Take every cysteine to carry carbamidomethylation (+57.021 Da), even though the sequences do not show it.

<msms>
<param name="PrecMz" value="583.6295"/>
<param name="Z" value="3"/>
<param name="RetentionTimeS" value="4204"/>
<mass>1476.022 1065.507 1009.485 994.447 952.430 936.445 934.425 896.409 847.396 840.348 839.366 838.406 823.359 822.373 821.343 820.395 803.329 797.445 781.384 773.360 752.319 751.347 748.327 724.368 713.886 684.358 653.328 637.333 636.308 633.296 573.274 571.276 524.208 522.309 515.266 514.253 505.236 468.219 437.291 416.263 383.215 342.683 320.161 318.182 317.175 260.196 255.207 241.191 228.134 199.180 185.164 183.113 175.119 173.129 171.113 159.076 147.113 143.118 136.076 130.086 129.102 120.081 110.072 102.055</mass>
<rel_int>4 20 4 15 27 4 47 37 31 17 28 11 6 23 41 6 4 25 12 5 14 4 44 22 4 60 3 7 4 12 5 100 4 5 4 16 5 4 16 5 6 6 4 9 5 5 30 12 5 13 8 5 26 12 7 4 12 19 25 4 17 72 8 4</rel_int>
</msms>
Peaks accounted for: 175.12 = y1+, 383.22 = y3+, 514.25 = y4+, 571.28 = y5+, 684.36 = y6+, 342.68 = y6++, 797.45 = y7+, 524.21 = b5+, 752.32 = b7+, 952.43 = b9+, 1065.51 = b10+, 821.34 = b8-H2O+, 934.43 = b9-H2O+, 143.12 = int(IG-CO), 171.11 = int(IG), 102.06 = imm(E), 110.07 = imm(H)
What it could be:
1. (+42.01)-ATDHGVESILIGMAHR | 70%

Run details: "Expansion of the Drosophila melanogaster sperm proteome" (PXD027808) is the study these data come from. Sample origin: Drosophila melanogaster. Recorded for this sample: strain: w1118; material: sperm from seminal vesicles; time: 7 days old; medium: cornmeal medium. Protease used: trypsin. The experiment used Q Exactive as its mass spectrometer.